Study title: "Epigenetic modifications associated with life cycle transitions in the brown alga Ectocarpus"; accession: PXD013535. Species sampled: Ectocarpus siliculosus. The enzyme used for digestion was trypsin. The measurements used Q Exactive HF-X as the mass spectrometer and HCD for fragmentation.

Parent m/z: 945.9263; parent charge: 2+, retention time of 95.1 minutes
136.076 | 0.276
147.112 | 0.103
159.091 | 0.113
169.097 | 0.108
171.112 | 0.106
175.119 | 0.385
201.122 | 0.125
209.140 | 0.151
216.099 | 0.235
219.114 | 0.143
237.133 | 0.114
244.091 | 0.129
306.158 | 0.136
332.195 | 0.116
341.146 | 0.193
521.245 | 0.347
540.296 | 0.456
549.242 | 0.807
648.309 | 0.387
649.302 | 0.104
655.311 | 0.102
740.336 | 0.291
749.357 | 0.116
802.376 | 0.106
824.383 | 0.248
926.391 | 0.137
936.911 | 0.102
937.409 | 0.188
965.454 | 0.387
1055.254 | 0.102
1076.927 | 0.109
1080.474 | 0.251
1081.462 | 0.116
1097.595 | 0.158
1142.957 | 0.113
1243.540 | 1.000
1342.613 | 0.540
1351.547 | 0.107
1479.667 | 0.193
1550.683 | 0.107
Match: [Formyl]-NTPAHVYDYFDFFAR
Confidence in the match: fairly high, 85%
Calculated monoisotopic mass: 1889.8373 Da
Intensity explained: 85%
Cleavages seen: 11 of 14
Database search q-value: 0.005
Measured neutral mass: 1889.838 Da
Fragment matches: 175.119 (y1 +R) | 540.296 (y4 +FFA) | 655.311 (y5 +D) | 802.376 (y6 +F) | 965.454 (y7 +Y) | 1080.474 (y8 +D) | 1243.540 (y9 +Y) | 1342.613 (y10 +V) | 1479.667 (y11 +H) | 740.336 (y11^2+) | 1550.683 (y12 +A) | 824.383 (y13^2+ +P) | 244.091 (b2 +[Formyl]-NT) | 341.146 (b3 +P) | 549.242 (b5 +AH) | 648.309 (b6 +V) | 926.391 (b8 +YD) | 1351.547 (b11 +YFD) | 216.099 (a2) | 521.245 (a5) | 936.911 (p-18^2+) | 937.409 (p-17^2+) | 169.097 (PA internal) | 209.140 (HV-28 internal) | 219.114 (FA internal) | 237.133 (HV internal) | 306.158 (PAH internal) | 136.076 (imm(Y))